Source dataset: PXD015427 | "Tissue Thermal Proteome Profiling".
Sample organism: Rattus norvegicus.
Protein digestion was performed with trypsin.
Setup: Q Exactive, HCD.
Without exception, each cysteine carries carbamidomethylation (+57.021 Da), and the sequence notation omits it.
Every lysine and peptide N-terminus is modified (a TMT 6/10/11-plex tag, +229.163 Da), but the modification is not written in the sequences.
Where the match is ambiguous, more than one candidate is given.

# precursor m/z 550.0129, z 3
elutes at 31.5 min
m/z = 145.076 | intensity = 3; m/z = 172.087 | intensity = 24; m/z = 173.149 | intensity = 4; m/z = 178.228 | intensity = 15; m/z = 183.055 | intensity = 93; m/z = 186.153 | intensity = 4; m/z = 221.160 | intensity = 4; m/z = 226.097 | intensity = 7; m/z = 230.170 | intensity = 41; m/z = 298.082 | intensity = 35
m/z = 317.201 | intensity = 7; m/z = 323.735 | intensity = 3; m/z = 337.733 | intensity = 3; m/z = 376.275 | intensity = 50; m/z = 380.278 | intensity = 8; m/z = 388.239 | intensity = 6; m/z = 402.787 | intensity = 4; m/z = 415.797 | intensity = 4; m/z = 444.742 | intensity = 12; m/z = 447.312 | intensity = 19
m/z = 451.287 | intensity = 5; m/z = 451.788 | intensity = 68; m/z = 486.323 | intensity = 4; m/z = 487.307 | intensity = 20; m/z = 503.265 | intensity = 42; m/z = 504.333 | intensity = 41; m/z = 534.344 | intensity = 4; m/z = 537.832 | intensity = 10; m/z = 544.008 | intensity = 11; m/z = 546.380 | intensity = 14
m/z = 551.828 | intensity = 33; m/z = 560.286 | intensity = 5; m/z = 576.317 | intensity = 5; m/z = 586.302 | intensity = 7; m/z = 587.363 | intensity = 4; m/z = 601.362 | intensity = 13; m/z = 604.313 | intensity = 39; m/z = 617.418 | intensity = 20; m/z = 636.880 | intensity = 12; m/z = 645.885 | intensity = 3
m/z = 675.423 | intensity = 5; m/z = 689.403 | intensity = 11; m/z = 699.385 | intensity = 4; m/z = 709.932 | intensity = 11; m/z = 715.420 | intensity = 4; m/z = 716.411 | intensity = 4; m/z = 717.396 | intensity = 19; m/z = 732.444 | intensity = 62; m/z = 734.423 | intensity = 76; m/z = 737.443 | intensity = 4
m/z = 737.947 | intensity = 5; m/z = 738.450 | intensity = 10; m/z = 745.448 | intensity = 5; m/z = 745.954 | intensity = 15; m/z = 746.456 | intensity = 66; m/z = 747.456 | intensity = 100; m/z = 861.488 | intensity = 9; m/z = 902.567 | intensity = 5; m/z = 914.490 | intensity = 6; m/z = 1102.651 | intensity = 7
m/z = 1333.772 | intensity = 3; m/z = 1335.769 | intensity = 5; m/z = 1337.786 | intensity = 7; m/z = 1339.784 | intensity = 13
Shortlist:
* SKLDAEVAK	0.99
Elemental formula: C65[13C]12H133N14[15N]3O21 | Bonds covered: 8 of 8 | Order taken from the database: none
Peak identities:
376.275  y1
447.312  y2
546.380  y3
675.423  y4
746.456  y5
861.488  y6
317.201  b1
337.733  b2^2
902.567  b4
451.788  b4^2
487.307  b5^2
1102.651  b6
551.828  b6^2
601.362  b7^2
636.880  b8^2
544.008  p-18^3
230.170  cleaved tag